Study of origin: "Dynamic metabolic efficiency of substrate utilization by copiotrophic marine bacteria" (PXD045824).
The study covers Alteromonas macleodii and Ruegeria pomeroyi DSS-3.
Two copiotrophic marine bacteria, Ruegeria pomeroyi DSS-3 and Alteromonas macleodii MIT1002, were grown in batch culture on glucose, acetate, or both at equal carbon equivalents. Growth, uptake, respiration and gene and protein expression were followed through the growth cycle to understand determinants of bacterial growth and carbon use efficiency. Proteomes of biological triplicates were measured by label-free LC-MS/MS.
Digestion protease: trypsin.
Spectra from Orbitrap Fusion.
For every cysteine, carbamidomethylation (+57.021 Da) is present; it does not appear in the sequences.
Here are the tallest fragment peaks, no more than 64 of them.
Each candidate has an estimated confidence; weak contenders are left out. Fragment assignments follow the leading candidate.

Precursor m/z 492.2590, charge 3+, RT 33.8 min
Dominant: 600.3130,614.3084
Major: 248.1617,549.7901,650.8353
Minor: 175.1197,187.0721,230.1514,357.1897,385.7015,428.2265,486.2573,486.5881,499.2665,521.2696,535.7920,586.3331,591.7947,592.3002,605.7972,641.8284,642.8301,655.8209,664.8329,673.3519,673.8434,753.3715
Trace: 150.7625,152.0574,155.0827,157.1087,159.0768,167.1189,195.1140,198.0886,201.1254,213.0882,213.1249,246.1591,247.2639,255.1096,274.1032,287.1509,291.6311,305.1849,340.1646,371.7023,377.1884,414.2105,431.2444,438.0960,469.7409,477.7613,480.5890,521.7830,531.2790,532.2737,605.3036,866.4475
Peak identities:
* 248.1617 = y2+ +TK
* 592.3002 = y6+
* 431.2444 = y8++ +RL
* 357.1897 = b3+ +RAE
* 428.2265 = b4+ +A
* 499.2665 = b5+ +A
* 385.7015 = b7++ +DR
* 477.7613 = b9++ +LA
* 521.2696 = b10++ +S
* 549.7901 = b11++ +G
* 614.3084 = b12++ +E
* 664.8329 = b13++ +T
* 230.1514 = y2-H2O+
* 650.8353 = y13-H2O++
* 340.1646 = b3-NH3+
* 753.3715 = b7-NH3+
* 377.1884 = b7-NH3++
* 866.4475 = b8-NH3+
* 605.3036 = b12-H2O++
* 605.7972 = b12-NH3++
* 655.8209 = b13-H2O++
* 486.2573 = precursor-H2O+++
* 486.5881 = precursor-NH3+++
* 159.0768 = int AS
* 187.0721 = int AD
* 274.1032 = int SGE
* 414.2105 = int AADR
Shortlist:
1. RAEAADRLASGETK (0.99)
Modifications: none; Calculated mass: 1473.7536 Da; Taxon: Ruegeria pomeroyi; Observed mass: 1473.755 Da; Residues the ladder does not order: R1-E3